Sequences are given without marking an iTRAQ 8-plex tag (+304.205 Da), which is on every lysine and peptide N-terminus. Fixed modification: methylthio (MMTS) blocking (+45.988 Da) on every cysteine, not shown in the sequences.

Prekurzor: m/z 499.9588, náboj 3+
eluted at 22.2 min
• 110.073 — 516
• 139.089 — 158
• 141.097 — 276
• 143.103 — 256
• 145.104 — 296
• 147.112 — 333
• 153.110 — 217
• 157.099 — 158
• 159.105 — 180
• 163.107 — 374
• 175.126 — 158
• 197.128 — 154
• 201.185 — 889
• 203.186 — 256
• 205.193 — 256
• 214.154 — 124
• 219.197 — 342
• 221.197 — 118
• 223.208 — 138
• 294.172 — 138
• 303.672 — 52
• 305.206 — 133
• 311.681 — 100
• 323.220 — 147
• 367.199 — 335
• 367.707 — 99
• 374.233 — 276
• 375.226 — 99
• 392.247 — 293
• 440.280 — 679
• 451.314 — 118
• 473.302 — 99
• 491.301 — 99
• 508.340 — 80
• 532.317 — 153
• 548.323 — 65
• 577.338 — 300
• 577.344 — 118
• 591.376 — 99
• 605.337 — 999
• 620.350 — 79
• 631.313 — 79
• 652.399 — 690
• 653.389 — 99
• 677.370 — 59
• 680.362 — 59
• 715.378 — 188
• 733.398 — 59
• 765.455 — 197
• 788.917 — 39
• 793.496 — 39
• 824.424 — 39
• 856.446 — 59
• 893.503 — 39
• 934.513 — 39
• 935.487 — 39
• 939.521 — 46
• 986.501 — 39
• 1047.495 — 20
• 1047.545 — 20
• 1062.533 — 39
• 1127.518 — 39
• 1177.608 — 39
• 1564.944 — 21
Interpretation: YHQIGSGK
Confidence: 0.90
Molecular formula: C53[13C]14H108N18[15N]2O18
Precursor error: -1.0 ppm
Explained intensity: 36%
Bonds covered: 5 of 7
Order not fixed by the main ion series: Y1-H2, G5-S6
Assigned peaks:
• 110.073 — 516 <immonium H>
• 139.089 — 158 <none>
• 141.097 — 276 <none>
• 143.103 — 256 <none>
• 145.104 — 296 <none>
• 147.112 — 333 <none>
• 153.110 — 217 <none>
• 157.099 — 158 <none>
• 159.105 — 180 <none>
• 163.107 — 374 <none>
• 175.126 — 158 <none>
• 197.128 — 154 <none>
• 201.185 — 889 <none>
• 203.186 — 256 <none>
• 205.193 — 256 <none>
• 214.154 — 124 <none>
• 219.197 — 342 <none>
• 221.197 — 118 <none>
• 223.208 — 138 <none>
• 294.172 — 138 <none>
• 303.672 — 52 <none>
• 305.206 — 133 <none>
• 311.681 — 100 <none>
• 323.220 — 147 <none>
• 367.199 — 335 <b3 2+>
• 367.707 — 99 <none>
• 374.233 — 276 <y5-H2O 2+>
• 375.226 — 99 <none>
• 392.247 — 293 <none>
• 440.280 — 679 <a1>
• 451.314 — 118 <y1>
• 473.302 — 99 <none>
• 491.301 — 99 <none>
• 508.340 — 80 <y2>
• 532.317 — 153 <none>
• 548.323 — 65 <none>
• 577.338 — 300 <a2>
• 577.344 — 118 <none>
• 591.376 — 99 <none>
• 605.337 — 999 <b2>
• 620.350 — 79 <none>
• 631.313 — 79 <none>
• 652.399 — 690 <y4>
• 653.389 — 99 <none>
• 677.370 — 59 <none>
• 680.362 — 59 <none>
• 715.378 — 188 <b3-H2O>
• 733.398 — 59 <b3>
• 765.455 — 197 <none>
• 788.917 — 39 <none>
• 793.496 — 39 <none>
• 824.424 — 39 <none>
• 856.446 — 59 <none>
• 893.503 — 39 <none>
• 934.513 — 39 <none>
• 935.487 — 39 <none>
• 939.521 — 46 <none>
• 986.501 — 39 <none>
• 1047.495 — 20 <none>
• 1047.545 — 20 <b7>
• 1062.533 — 39 <none>
• 1127.518 — 39 <none>
• 1177.608 — 39 <none>
• 1564.944 — 21 <none>

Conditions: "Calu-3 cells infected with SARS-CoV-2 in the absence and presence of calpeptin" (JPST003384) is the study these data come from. Sample organism: Homo sapiens. Protease used: trypsin. Acquired on TripleTOF 5600.